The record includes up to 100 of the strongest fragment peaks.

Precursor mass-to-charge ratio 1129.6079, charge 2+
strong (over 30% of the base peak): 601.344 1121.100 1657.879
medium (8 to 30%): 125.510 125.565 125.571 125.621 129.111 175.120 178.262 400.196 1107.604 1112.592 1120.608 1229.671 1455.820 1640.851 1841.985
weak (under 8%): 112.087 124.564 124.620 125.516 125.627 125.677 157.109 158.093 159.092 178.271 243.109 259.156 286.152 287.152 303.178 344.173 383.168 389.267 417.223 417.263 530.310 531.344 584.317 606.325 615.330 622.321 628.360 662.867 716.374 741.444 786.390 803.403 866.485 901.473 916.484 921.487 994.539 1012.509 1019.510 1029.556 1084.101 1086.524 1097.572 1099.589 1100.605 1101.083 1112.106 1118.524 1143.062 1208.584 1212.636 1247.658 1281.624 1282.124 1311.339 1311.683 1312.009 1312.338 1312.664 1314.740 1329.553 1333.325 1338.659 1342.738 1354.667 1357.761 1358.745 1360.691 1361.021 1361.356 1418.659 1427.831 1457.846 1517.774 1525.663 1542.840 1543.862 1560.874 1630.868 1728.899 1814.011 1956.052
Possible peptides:
- RFLPNLC(cam)QVTLISDALNQR (very strong, 99%)
Modifications: carbamidomethylation on C7; Molecular formula: C98H164N30O29S; Matched intensity: 60%; Cleavages seen: 14 of 18; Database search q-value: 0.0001; Measured neutral mass: 2257.201 Da
What each peak is:
112.087 → imm. R-NH3
157.109 → y1-H2O
158.093 → y1-NH3
175.120 → y1
243.109 → NQ internal
286.152 → y2-NH3
287.152 → b2-NH3
303.178 → y2
389.267 → a3
400.196 → y3-NH3
417.223 → y3
417.263 → b3
530.310 → y4
584.317 → y5-NH3
601.344 → y5
606.325 → b10-H2O++
615.330 → b10++
628.360 → b5
662.867 → b11-H2O++
716.374 → y6
741.444 → b6
803.403 → y7
901.473 → b7
916.484 → y8
1012.509 → b8-NH3
1120.608 → p-H2O++
1121.100 → p-NH3++
1212.636 → b10-NH3
1229.671 → y11
1314.740 → a11
1342.738 → b11
1357.761 → y12
1427.831 → a12
1455.820 → b12
1517.774 → y13
1542.840 → b13
1630.868 → y14
1640.851 → b14-NH3
1657.879 → b14
1728.899 → b15
1814.011 → a16
1841.985 → b16
1956.052 → b17

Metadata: The sample comes from Rhizobium etli CFN 42. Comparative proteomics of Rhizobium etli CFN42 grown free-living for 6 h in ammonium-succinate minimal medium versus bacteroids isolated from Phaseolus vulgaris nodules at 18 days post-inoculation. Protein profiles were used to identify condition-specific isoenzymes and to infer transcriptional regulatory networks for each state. Proteolysis: trypsin. Instrument = LTQ; fragmentation = HCD.